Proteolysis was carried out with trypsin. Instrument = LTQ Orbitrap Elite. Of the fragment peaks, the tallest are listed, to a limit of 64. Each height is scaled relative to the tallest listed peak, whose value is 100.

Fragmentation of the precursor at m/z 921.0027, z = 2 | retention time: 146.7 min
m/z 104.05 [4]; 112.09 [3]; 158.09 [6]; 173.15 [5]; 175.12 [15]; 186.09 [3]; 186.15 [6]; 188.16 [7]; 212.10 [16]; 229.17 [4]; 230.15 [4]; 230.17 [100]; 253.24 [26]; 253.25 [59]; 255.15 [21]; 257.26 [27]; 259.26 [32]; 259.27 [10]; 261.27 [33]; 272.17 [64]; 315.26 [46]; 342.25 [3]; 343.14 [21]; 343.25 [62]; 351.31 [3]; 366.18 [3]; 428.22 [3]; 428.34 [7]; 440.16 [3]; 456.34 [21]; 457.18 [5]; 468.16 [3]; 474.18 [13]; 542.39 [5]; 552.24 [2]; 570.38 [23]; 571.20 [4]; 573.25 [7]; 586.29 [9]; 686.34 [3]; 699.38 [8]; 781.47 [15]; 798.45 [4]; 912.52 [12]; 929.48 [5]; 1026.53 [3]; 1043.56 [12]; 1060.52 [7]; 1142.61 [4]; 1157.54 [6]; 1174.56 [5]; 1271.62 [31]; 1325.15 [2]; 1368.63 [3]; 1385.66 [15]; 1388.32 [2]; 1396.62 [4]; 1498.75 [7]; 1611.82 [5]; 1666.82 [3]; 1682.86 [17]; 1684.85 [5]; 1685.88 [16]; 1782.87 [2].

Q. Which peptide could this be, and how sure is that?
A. (+229.16)-LINPNMMVLGQEPR
Certainty: confident, 99%

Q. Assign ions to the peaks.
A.
y1	175.12
y2	272.17
y5	586.29
y6	699.38
y7	798.45
y8	929.48
y9	1060.52
y10	1174.56
y11	1271.62
y12	1385.66
y13	1498.75
b1	343.25
b2	456.34
b3	570.38
b5	781.47
b6	912.52
b7	1043.56
b8	1142.61
y1-NH3	158.09
y2-NH3	255.15
y10-NH3	1157.54
y12-NH3	1368.63
b7-NH3	1026.53
a1	315.26
a2	428.34
a3	542.39
internal GQ	186.09
internal NP	212.10
internal PNM	343.14
internal LGQE	428.22
internal NPNM	457.18
internal PNMM	474.18
internal PNMMV	573.25
internal PNMMVL	686.34
M immonium	104.05
R-NH3 immonium	112.09
intact tag	230.17